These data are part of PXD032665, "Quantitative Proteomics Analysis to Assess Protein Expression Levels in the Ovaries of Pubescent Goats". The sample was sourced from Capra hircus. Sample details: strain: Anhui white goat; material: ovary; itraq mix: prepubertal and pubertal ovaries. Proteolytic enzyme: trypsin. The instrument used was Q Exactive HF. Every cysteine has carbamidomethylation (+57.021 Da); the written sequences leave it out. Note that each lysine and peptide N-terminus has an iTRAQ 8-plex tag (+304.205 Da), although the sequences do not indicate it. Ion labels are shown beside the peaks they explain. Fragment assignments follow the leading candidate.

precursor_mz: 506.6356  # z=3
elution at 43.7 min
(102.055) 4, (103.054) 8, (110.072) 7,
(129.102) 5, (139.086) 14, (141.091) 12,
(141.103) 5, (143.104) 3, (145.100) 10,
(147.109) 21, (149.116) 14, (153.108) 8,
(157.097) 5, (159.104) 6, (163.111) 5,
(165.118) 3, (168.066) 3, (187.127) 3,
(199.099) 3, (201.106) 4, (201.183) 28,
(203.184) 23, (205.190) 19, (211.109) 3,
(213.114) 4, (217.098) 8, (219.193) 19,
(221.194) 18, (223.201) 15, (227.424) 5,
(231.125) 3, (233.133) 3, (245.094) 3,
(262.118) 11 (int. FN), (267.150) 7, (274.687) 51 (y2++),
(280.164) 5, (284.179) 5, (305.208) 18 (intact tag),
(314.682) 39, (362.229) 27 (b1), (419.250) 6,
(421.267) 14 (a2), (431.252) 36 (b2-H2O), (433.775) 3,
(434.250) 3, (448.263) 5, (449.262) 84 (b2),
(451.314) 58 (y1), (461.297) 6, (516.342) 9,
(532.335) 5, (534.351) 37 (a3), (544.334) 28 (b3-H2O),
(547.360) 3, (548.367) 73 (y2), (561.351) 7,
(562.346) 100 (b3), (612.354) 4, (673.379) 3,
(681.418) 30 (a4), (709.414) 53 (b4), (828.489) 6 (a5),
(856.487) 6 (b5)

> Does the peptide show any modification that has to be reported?
No modifications to list.

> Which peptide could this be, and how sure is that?
GSLFFNPK (very strong)

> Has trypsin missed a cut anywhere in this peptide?
No missed cleavages.

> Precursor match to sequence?
The calculated m/z comes out at 506.6361, for an error of -0.9 ppm.

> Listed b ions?
b1, b2, b3, b4 and b5.

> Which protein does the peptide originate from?
Clusterin (LOC102183600, A0A452FCE0), residues 204 to 211 (not unique: other genes encoding it, 3).